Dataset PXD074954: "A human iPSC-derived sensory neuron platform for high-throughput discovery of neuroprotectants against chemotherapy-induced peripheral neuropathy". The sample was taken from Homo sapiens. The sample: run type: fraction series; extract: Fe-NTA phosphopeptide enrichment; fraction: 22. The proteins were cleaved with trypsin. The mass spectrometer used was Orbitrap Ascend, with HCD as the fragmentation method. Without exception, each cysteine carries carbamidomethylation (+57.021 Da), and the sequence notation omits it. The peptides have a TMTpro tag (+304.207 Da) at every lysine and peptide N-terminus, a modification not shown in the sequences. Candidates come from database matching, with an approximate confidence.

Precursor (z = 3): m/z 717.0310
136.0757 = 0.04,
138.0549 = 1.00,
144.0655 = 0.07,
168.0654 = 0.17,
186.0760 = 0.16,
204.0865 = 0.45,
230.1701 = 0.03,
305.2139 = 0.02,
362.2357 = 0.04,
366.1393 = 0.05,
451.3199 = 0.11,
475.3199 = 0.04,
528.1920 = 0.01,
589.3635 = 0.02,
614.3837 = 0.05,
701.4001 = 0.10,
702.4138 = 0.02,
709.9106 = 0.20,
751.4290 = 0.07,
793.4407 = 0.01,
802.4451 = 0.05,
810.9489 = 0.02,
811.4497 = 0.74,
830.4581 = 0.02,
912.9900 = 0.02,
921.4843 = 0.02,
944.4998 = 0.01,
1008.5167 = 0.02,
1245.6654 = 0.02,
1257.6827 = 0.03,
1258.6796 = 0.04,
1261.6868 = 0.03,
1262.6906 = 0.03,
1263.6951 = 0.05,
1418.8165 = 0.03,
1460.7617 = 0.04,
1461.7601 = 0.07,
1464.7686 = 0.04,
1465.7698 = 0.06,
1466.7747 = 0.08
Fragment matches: 138.05 (oxonium HexNAc fragment), 811.45 (Y1²⁺), 204.09 (oxonium HexNAc), 709.91 (Y0²⁺), 168.07 (oxonium HexNAc-2H2O), 186.08 (oxonium HexNAc-H2O), 451.32 (y1), 144.07 (oxonium HexNAc fragment), 366.14 (oxonium HexHexNAc), 614.38 (y2), 362.24 (b1), 475.32 (b2), 136.08 (immonium Y), 1418.82 (Y0), 589.36 (b3), 912.99 (Y2²⁺), 305.21 (tag ion), 830.46 (y4), 528.19 (oxonium Hex2HexNAc), 944.50 (y5)
What it could be:
* GIN(+730.26)ESYK: probable, 90%
Modified residues: an N-glycan of composition HexNAc2Hex2 on N3 | Monoisotopic mass: 2148.0706 Da | Mass error: +0.3 ppm | Bond coverage: 5 of 6 | Source protein: Palmitoyl-protein thioesterase 1 (PPT1, P50897) | Residues: 210-216 | Precursor neutral mass: 2148.071 Da | Order taken from the database: E4-S5